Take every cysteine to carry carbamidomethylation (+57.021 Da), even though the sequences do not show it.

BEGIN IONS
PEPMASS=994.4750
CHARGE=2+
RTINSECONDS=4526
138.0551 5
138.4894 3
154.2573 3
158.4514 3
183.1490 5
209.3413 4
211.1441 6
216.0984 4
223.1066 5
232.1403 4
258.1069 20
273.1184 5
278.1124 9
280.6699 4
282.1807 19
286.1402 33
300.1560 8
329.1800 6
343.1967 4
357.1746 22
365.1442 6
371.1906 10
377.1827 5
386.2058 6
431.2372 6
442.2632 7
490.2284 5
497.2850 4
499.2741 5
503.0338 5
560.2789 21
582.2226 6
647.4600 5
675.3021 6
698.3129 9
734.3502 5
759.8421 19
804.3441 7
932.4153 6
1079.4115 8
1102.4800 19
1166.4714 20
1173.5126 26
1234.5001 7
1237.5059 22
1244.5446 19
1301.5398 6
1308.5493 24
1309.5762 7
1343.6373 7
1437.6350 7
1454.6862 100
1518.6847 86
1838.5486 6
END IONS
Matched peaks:
* 232.14 = y2
* 431.24 = y4
* 560.28 = y5
* 675.30 = y6
* 804.34 = y7
* 932.42 = y8
* 1166.47 = y10
* 1237.51 = y11
* 1308.55 = y12
* 1518.68 = y14
* 759.84 = y14++
* 286.14 = b3
* 357.17 = b4
* 1102.48 = y10-CH4SO
* 1173.51 = y11-CH4SO
* 1244.54 = y12-CH4SO
* 1454.69 = y14-CH4SO
* 329.18 = a4
* 183.15 = internal LP-CO
* 211.14 = internal LP
* 258.11 = internal QE
* 282.18 = internal ALP
* 300.16 = internal DAL
* 343.20 = internal LAAS
* 371.19 = internal ADAL
Interpretation: VADALPLAASM(ox)QEDEQAGR (0.99)
Chemical formula: C81H134N24O32S; Monoisotopic mass: 1986.9317 Da; Cleavages seen: 12 of 18; Source protein: SEC22 (MEDL_54080, A0A8S3UHH1); Stretches of unproven order: V1-D3, P6-L7, S10-M11, Q16-A17, G18-R19

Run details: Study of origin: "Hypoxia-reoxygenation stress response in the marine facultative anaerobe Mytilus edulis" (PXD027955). The sample was sourced from Mytilus edulis. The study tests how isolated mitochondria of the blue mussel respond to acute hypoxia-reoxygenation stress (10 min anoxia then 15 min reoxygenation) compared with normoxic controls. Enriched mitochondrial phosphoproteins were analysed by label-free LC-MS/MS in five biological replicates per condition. The sample: material: digestive gland mitochondria; extract: phosphoprotein enrichment; treatment: normoxic control. Enzyme: trypsin. Instrument for these spectra: Q Exactive.